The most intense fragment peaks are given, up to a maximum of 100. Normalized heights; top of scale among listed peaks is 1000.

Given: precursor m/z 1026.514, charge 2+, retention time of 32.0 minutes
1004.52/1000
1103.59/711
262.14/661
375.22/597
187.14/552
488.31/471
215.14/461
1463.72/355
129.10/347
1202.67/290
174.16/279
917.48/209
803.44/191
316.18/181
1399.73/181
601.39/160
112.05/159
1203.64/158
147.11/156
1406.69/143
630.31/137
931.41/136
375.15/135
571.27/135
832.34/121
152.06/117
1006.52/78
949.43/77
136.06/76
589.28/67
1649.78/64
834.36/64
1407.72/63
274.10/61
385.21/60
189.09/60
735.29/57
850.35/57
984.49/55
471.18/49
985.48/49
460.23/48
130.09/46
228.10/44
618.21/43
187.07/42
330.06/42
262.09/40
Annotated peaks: {"129.10": "y1-H2O", "130.09": "y1-NH3", "147.11": "y1", "187.07": "GE internal", "187.14": "a2", "189.09": "TS internal", "215.14": "b2", "262.14": "y2", "274.10": "SGE internal", "316.18": "b3", "375.15": "TSGE internal", "375.22": "y3", "385.21": "b4-H2O", "488.31": "y4", "571.27": "b6-H2O", "589.28": "b6", "601.39": "y5", "803.44": "y7", "832.34": "b9-H2O", "850.35": "b9", "917.48": "y8", "931.41": "b10-H2O", "949.43": "b10", "984.49": "b11-CH4SO", "1004.52": "y9", "1103.59": "y10", "1202.67": "y11", "1399.73": "y14-CH4SO", "1406.69": "y13", "1463.72": "y14", "1649.78": "y16"}
Rank 1: TITSGEGGM[Oxidation]VVSNSDIIIDK
P(correct): 99%
Formula: C85H146N22O34S; Monoisotopic mass: 2051.0093 Da; Matched intensity: 84%; From protein: GDP-perosamine synthase (rfbE, Q06953); Location: 182-201; Measured neutral mass: 2051.013 Da; Order taken from the database: T1-I2, G5-E6, G8-M9, S14-D15

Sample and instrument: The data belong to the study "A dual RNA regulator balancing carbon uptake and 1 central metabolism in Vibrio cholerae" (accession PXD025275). The sample analysed here came from Vibrio cholerae O1 biovar El Tor str. N16961. Experimental condition: material: cell lysate immunoprecipitate; genotype: wild type with SPA-tagged vcdP over-expression plasmid; treatment: anti-FLAG pull-down; medium: LB; time: mid-log phase. Digestion enzyme: trypsin. Acquired on Q Exactive Plus with HCD.